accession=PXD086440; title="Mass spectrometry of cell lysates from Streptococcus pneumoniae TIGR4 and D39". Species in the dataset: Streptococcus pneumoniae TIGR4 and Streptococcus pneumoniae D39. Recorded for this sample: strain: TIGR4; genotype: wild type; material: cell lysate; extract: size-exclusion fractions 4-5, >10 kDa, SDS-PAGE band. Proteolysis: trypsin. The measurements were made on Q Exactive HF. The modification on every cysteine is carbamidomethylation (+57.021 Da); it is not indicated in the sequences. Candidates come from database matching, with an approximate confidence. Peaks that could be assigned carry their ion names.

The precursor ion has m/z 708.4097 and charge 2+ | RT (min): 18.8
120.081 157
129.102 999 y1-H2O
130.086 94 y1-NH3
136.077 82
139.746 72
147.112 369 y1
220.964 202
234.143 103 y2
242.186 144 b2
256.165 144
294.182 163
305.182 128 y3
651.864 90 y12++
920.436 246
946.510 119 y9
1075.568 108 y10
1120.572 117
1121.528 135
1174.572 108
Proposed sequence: IKVEGKDDIIASK
Chance of being right: 99%
PTMs: none
Formula: C62H110N16O21
Theoretical neutral mass: 1414.8031 Da
Mass error: +1.2 ppm
Explained intensity: 60%
Cleavages seen: 7 of 12
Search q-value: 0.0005
From protein: Dihydrolipoyl dehydrogenase (lpdA, A0A0H2ZLP5)
Observed mass: 1414.805 Da
Order taken from the database: G5-I10